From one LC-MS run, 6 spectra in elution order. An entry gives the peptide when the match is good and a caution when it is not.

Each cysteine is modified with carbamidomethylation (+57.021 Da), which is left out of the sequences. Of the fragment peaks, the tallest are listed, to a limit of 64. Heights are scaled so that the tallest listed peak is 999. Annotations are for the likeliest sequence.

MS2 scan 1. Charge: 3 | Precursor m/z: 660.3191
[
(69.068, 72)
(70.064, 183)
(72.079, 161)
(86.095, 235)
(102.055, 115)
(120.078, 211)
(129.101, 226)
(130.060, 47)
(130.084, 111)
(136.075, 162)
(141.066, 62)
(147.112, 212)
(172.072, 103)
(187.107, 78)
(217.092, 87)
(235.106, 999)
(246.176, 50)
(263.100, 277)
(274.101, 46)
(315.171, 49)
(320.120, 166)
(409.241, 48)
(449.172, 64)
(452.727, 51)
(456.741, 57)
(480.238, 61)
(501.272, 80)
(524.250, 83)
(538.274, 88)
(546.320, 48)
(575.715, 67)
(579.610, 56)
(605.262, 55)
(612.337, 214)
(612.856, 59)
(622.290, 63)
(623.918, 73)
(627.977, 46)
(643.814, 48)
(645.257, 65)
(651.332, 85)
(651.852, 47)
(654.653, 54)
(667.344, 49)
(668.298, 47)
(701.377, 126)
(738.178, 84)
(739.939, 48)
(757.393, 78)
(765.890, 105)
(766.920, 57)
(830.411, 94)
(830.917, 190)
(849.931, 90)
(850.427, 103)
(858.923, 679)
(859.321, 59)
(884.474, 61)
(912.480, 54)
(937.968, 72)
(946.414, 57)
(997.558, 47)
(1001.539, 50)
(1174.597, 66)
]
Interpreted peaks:
ion	m/z
immonium V	72.08
immonium L/I	86.10
immonium E	102.06
immonium F	120.08
y(1)-H2O+	129.10
y(1)-NH3+	130.08
immonium Y	136.08
y(1)+	147.11
a(2)+	235.11
b(2)+	263.10
b(3)+	320.12
y(3)+	409.24
b(4)+	449.17
y(8)++	501.27
y(12)++	701.38
y(13)++	765.89
y(14)++	830.41
y(15)++	858.92
y(8)+	1001.54
Leading candidate: DFGEETEGLHVVQEYVK
Confidence in the match: 90%
Other candidates: n/a
Formula: C88H131N21O31
Explained intensity: 56%
Observed mass: 1977.935 Da
Order taken from the database: D1-F2, T6-L9, H10-E14, Y15-V16

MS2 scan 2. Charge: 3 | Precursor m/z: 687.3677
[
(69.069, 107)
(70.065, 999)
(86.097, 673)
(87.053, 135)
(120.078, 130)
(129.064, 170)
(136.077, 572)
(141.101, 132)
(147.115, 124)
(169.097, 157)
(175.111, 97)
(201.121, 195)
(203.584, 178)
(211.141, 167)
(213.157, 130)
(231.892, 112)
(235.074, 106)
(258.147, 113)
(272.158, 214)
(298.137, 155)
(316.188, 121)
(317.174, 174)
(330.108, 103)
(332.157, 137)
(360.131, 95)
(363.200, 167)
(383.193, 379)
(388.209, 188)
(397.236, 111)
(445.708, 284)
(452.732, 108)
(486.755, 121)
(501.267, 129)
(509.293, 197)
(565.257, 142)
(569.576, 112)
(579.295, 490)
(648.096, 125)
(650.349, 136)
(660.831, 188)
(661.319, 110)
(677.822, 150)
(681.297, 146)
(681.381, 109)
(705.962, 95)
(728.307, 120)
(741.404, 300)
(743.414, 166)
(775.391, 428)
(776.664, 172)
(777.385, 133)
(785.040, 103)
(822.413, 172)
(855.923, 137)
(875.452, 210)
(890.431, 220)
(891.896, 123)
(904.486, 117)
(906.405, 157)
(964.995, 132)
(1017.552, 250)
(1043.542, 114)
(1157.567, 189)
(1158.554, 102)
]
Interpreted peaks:
ion	m/z
immonium P	70.07
immonium L/I	86.10
immonium N	87.05
immonium F	120.08
immonium Y	136.08
y(1)+	147.12
b(2)+	201.12
int. SIA	272.16
int. APE	298.14
y(12)++	650.35
b(7)-H2O+	743.41
b(8)+	875.45
y(18)-H2O++	965.00
y(9)+	1017.55
b(10)+	1043.54
Leading candidate: LSIATFQNPAPEATVYPLK
Confidence in the match: 65%
Other candidates: another sequence or form - 35%
Observed mass: 2059.081 Da

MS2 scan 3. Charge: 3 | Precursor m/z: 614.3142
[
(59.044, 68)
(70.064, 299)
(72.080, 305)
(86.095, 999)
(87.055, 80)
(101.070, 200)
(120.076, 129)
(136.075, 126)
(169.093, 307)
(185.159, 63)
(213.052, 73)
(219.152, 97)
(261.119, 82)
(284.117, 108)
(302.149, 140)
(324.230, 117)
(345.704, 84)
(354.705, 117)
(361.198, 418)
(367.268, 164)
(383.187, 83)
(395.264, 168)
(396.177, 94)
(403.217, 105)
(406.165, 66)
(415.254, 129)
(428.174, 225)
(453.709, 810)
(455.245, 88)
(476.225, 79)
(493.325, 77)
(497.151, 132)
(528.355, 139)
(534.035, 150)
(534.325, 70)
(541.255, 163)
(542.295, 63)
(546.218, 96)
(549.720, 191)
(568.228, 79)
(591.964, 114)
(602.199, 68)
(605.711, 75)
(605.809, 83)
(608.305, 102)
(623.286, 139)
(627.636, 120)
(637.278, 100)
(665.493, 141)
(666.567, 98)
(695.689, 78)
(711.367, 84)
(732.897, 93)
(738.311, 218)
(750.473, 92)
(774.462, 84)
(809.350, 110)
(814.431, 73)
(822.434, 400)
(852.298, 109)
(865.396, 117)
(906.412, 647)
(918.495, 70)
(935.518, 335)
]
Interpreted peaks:
ion	m/z
immonium P	70.06
immonium L/I	86.10
immonium N	87.06
int. PIL	324.23
y(2)+	361.20
a(4)+	367.27
b(4)+	395.26
y(6)-H2O++	396.18
int. PTND	428.17
y(7)++	453.71
y(3)+	476.23
int. PADFD	546.22
precursor-H2O+++	608.31
y(4)+	623.29
y(5)+	738.31
y(6)+	809.35
b(8)+	822.43
y(7)+	906.41
b(9)-NH3+	918.50
b(9)+	935.52
Leading candidate: APILPTNDLPADFDWR
Confidence in the match: 99%
Other candidates: n/a
Formula: C85H125N21O25
Explained intensity: 53%
Observed mass: 1839.921 Da
Order taken from the database: A1-L4, P5-D8, W15-R16

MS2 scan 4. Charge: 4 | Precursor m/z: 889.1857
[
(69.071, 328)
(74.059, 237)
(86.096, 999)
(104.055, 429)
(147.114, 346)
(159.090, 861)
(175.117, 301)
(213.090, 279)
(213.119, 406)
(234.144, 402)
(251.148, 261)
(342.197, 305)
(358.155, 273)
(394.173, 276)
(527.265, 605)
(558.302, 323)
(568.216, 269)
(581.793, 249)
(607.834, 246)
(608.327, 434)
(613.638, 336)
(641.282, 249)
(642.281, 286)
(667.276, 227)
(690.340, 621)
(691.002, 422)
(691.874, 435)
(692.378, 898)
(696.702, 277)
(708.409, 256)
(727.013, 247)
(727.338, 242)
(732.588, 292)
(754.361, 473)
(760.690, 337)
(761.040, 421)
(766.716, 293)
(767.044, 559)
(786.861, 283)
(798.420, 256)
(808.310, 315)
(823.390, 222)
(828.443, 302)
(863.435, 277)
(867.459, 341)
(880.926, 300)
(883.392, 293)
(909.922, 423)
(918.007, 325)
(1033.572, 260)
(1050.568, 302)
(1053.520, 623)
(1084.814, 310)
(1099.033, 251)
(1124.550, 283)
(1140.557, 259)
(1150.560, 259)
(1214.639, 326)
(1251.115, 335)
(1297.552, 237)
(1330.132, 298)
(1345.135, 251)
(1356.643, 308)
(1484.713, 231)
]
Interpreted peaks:
ion	m/z
y(1)++	74.06
immonium L/I	86.10
immonium M	104.06
y(1)+	147.11
immonium W	159.09
y(2)+	234.14
b(2)+	251.15
y(8)++	527.27
b(10)++	558.30
b(11)++	607.83
y(5)+	641.28
y(5)+ isotope	642.28
b(20)+++	690.34
b(13)++	691.87
b(13)++ isotope	692.38
y(6)+	754.36
b(22)+++	766.72
b(22)+++ isotope	767.04
b(16)++	863.44
y(7)+	867.46
y(8)+	1053.52
b(21)++	1099.03
y(9)+	1124.55
b(22)-H2O++	1140.56
b(11)+	1214.64
y(11)+	1356.64
y(12)+	1484.71
Leading candidate: IHDLIGIHTDVPAPDMGTNAQTMAWILDEYSK isolated at M+1
Confidence in the match: 90%
Other candidates: n/a
Formula: C157H242N40O50S2
Explained intensity: 51%
Observed mass: 3552.714 Da (M+1 peak)
Order taken from the database: I1-H2, D3-D10, P12-A13, P14-M16, G17-A20, D28-Y30

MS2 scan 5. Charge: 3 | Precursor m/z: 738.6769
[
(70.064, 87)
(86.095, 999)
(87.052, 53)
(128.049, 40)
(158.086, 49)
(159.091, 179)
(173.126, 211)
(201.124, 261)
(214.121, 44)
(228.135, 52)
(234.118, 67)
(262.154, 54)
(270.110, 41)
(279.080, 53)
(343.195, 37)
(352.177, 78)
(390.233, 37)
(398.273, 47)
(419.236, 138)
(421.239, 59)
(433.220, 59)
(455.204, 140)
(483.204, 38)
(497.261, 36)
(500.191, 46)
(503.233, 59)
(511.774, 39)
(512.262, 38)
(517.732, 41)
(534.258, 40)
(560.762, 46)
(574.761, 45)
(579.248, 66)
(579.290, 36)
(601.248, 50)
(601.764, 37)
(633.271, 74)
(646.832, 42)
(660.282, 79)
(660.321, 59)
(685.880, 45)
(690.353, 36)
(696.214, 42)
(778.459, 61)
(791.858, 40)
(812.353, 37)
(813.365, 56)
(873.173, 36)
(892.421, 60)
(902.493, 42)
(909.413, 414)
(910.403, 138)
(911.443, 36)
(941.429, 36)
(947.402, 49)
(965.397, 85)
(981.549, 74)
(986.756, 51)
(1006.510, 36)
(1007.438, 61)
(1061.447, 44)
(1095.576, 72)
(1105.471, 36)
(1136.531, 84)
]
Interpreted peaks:
ion	m/z
immonium P	70.06
immonium L/I	86.10
immonium W	159.09
a(2)+	173.13
b(2)+	201.12
int. IN	228.14
y(3)+	419.24
y(7)++	455.20
y(8)-NH3++	503.23
y(4)+	534.26
b(5)+	633.27
y(11)-NH3++	660.32
y(6)+	812.35
y(7)+	909.41
b(8)+	965.40
y(16)++	1007.44
b(9)-NH3+	1061.45
y(9)+	1136.53
Leading candidate: SLWDMMNSINLPYDDPFR
Confidence in the match: 90%
Other candidates: n/a
Formula: C99H144N24O30S2
Explained intensity: 57%
Observed mass: 2213.009 Da
Order taken from the database: S1-L2, W3-M5, M6-S8, N10-L11, Y13-D14, P16-R18

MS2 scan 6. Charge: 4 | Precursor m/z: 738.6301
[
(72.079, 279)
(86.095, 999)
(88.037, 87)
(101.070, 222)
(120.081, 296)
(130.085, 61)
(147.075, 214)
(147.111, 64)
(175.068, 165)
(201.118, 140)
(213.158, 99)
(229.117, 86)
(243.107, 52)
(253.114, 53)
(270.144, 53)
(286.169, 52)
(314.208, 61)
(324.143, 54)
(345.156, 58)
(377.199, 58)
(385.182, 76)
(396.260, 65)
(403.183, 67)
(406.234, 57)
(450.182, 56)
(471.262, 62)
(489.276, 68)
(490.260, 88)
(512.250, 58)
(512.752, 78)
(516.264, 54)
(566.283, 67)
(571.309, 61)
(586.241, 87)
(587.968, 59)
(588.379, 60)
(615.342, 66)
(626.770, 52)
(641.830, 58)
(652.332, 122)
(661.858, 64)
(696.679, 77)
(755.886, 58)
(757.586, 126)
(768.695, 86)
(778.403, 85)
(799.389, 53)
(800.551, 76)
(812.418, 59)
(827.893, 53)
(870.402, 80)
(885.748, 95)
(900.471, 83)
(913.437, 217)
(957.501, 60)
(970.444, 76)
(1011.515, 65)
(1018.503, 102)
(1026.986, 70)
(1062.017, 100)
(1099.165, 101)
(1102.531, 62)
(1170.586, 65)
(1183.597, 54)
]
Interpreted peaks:
ion	m/z
immonium V	72.08
immonium L/I	86.10
immonium Q	101.07
immonium F	120.08
y(1)-NH3+	130.09
a(2)+	147.08
y(1)+	147.11
b(2)+	175.07
int. LV	213.16
int. LD	229.12
int. QN	243.11
b(3)-H2O+	270.14
int. LVT	314.21
int. HW	324.14
b(4)+	403.18
y(4)-H2O+	471.26
y(4)+	489.28
y(8)-H2O++	512.25
b(5)+	516.26
int. HWFD	586.24
b(6)+	615.34
y(5)+	652.33
y(6)+	799.39
y(13)++	870.40
y(7)+	913.44
b(18)-NH3++	1011.52
y(17)++	1062.02
Leading candidate: SSLDLVTIAQALHWFDLQNFYDQVK
Confidence in the match: 90%
Other candidates: n/a
Formula: C137H203N33O40
Explained intensity: 59%
Observed mass: 2950.491 Da
Order taken from the database: L3-D4, T7-I8, A9-L12, H13-Q18, D22-V24

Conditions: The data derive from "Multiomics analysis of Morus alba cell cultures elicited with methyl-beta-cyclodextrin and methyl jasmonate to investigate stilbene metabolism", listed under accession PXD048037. Source species: Morus alba. Sample conditions: material: suspension culture cells; extract: total protein, phenol extraction, tryptic digest; time: 72 h. The enzyme used for digestion was trypsin. Note that the data were acquired on 6550 iFunnel Q-TOF LC/MS with CID fragmentation.